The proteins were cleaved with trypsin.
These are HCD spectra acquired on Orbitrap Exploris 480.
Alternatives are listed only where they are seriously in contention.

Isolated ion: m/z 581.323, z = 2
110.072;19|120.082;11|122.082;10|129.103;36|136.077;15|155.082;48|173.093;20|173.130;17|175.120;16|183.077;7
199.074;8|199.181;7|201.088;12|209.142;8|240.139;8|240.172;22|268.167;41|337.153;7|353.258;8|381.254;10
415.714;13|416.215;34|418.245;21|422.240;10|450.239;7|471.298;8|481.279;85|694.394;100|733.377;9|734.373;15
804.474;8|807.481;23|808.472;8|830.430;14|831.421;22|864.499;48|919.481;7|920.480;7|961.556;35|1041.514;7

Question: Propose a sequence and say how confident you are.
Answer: EAPGIIYAATR (almost certain, 99%)

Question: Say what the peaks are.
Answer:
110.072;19 ?|120.082;11 ?|122.082;10 ?|129.103;36 ?|136.077;15 Y immonium|155.082;48 PG internal|173.093;20 a2|173.130;17 ?|175.120;16 y1|183.077;7 b2-H2O
199.074;8 ?|199.181;7 ?|201.088;12 b2|209.142;8 ?|240.139;8 ?|240.172;22 ?|268.167;41 PGI internal|337.153;7 b4-H2O|353.258;8 ?|381.254;10 PGII internal
415.714;13 ?|416.215;34 ?|418.245;21 y4|422.240;10 ?|450.239;7 b5-H2O|471.298;8 ?|481.279;85 y9++|694.394;100 y6|733.377;9 ?|734.373;15 ?
804.474;8 ?|807.481;23 y7|808.472;8 ?|830.430;14 ?|831.421;22 ?|864.499;48 y8|919.481;7 ?|920.480;7 ?|961.556;35 y9|1041.514;7 ?